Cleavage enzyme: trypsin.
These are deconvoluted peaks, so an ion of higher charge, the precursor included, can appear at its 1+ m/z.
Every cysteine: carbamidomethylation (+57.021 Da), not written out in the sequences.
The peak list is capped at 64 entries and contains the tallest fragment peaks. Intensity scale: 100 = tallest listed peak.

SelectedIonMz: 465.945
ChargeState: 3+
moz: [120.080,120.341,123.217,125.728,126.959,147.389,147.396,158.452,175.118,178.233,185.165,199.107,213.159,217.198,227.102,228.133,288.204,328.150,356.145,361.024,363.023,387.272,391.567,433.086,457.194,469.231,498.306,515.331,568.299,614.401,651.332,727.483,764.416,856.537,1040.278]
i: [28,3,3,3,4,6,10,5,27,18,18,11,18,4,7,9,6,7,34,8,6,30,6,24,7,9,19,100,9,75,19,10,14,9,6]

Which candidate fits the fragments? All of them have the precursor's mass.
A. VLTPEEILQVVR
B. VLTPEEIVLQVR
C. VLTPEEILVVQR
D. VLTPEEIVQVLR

D. b and y ions matched to peaks: 5 for A, 6 for B, 5 for C and 8 for D.

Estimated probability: 0.99
Fragment ions: y1 175.118, a2 185.165, int(TP) 199.107, b2 213.159, int(PE) 227.102, int(VQ) 228.133, y2 288.204, int(TPE) 328.150, int(PEE) 356.145, y3 387.272, int(TPEE) 457.194, int(PEEI) 469.231, y4-NH3 498.306, y4 515.331, int(PEEIV) 568.299, y5 614.401, b6-H2O 651.332, y6 727.483, b7-H2O 764.416, y7 856.537